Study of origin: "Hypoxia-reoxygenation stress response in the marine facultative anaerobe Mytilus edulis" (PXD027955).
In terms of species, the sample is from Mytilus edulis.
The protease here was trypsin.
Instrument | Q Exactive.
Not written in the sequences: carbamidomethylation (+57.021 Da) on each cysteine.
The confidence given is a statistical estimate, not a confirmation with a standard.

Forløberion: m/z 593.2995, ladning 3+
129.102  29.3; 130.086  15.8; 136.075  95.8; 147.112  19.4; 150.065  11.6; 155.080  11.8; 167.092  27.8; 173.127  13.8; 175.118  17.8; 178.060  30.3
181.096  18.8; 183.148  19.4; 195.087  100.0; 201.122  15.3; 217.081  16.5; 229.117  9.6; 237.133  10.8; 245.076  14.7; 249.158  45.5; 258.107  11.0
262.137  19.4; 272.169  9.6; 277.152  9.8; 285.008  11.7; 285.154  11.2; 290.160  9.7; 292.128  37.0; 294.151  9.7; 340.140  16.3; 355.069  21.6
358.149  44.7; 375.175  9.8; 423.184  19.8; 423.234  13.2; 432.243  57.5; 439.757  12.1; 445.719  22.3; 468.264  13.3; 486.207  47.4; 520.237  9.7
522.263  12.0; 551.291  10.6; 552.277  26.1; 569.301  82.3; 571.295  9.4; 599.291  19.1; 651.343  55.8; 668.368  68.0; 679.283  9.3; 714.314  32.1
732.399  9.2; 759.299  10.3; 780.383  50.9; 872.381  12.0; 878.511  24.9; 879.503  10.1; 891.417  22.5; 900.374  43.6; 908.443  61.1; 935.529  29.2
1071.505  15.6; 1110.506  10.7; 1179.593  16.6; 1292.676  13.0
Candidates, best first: {"GHYQIDEGPIVHGLDK": "high, 99%"}
Mods: none; Chemical formula: C79H120N22O25; Calculated mass: 1776.8795 Da; Mass error: -1.6 ppm; Share of listed intensity explained: 68%; Backbone bonds with an ion: 12 of 15; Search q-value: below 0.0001; Organism: Mytilus edulis; Measured neutral mass: 1776.877 Da; Residues whose order the peaks leave open: G1-H2, P9-I10, G13-L14
Annotation:
129.10	y1-H2O
130.09	y1-NH3
136.08	imm Y
147.11	y1
155.08	GP internal
167.09	a2
195.09	b2
201.12	ID-CO internal
217.08	DE-CO internal
229.12	ID internal
237.13	VH internal
245.08	DE internal
262.14	y2
285.15	y5²⁺
292.13	YQ internal
340.14	b3-H2O
358.15	b3
432.24	y4
439.76	y8²⁺
468.26	y9²⁺
486.21	b4
520.24	YQID internal
551.29	y5-H2O
552.28	y5-NH3
569.30	y5
571.30	a5
599.29	b5
651.34	y6-NH3
668.37	y6
714.31	b6
872.38	a8
878.51	y8
900.37	b8
935.53	y9
1110.51	b10
1179.59	y11
1292.68	y12